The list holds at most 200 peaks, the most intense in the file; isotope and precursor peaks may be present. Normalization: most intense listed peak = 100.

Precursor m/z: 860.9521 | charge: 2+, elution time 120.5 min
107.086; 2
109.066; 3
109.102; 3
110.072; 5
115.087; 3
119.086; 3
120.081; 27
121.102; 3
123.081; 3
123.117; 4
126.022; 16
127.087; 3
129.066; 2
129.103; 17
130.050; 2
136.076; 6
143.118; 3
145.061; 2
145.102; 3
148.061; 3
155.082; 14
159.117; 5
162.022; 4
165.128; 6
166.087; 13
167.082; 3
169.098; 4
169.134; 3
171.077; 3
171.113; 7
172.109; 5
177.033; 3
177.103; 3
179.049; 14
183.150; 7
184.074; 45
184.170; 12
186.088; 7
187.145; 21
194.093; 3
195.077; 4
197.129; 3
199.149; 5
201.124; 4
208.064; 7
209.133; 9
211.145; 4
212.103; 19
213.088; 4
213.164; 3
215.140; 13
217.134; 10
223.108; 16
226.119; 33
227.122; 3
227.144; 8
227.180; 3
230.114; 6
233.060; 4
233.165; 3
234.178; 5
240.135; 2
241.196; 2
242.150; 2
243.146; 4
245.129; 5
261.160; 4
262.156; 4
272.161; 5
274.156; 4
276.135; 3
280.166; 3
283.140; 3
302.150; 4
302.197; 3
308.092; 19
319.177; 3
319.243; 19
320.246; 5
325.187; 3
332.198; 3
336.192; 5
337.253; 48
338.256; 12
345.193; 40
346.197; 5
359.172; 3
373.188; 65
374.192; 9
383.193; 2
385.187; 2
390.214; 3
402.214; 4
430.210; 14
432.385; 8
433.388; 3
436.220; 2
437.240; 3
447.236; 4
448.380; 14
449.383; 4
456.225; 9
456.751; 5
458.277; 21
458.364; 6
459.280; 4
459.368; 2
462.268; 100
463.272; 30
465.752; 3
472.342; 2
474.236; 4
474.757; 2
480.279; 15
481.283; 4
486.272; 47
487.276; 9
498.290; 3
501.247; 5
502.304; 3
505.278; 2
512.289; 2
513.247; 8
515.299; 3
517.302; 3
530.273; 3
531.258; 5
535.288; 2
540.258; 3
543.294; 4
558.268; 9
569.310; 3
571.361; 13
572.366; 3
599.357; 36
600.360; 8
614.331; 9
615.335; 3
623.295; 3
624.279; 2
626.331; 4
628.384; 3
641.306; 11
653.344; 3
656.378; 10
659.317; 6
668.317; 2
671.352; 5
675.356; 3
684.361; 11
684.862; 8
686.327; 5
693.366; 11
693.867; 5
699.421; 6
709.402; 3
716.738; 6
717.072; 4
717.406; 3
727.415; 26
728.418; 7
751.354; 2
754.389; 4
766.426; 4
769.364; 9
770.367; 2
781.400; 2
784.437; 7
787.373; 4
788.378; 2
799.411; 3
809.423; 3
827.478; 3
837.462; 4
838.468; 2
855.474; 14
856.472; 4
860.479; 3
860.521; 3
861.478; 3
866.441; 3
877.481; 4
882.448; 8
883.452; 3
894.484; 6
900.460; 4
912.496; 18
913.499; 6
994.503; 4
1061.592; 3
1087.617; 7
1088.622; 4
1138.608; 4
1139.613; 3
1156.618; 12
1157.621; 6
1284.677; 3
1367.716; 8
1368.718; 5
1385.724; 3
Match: PGAFILGAGAGPFQTLGF - highly likely
Mods: none
Precursor mass error: -5.1 ppm
Intensity explained: 39%
Observed mass: 1719.890 Da
Residues the ladder does not order: P1-G2, P12-F13
Peak identities: 120.081 = immonium F | 127.087 = a2 | 155.082 = b2 | 166.087 = y1 | 186.088 = int. GAG | 223.108 = y2 | 226.119 = b3 | 227.122 = b3 13C | 242.150 = int. LGA | 272.161 = int. TLG | 276.135 = int. GAF | 283.140 = int. GAGP | 302.150 = int. GPF | 332.198 = int. AFI | 336.192 = y3 | 345.193 = a4 | 346.197 = a4 13C | 373.188 = b4 | 374.192 = b4 13C | 430.210 = int. GPFQ | 437.240 = y4 | 458.277 = a5 | 459.280 = a5 13C | 474.236 = int. PFQT | 486.272 = b5 | 487.276 = b5 13C | 571.361 = a6 | 572.366 = a6 13C | 599.357 = b6 | 600.360 = b6 13C | 628.384 = a7 | 656.378 = b7 | 699.421 = a8 | 709.402 = b8-H2O | 727.415 = b8 | 728.418 = b8 13C | 766.426 = b9-H2O | 784.437 = b9 | 809.423 = y7 | 827.478 = a10 | 837.462 = b10-H2O | 838.468 = b10-H2O 13C | 855.474 = b10 | 856.472 = b10 13C | 866.441 = y8 | 894.484 = b11-H2O | 912.496 = b11 | 913.499 = b11 13C | 994.503 = y10 | 1138.608 = b13-H2O | 1139.613 = b13-H2O 13C | 1156.618 = b13 | 1157.621 = b13 13C | 1284.677 = b14 | 1367.716 = b15-H2O | 1368.718 = b15-H2O 13C | 1385.724 = b15

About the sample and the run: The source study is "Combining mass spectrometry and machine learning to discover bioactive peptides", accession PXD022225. The sample analysed here came from Mus musculus. Conditions of this sample: material: liver; strain: C57BL/KS; genotype: Lepr db/+; health: lean control; time: age 15 weeks. Note that the peptides were measured with no protease digestion. The method of fragmentation was HCD.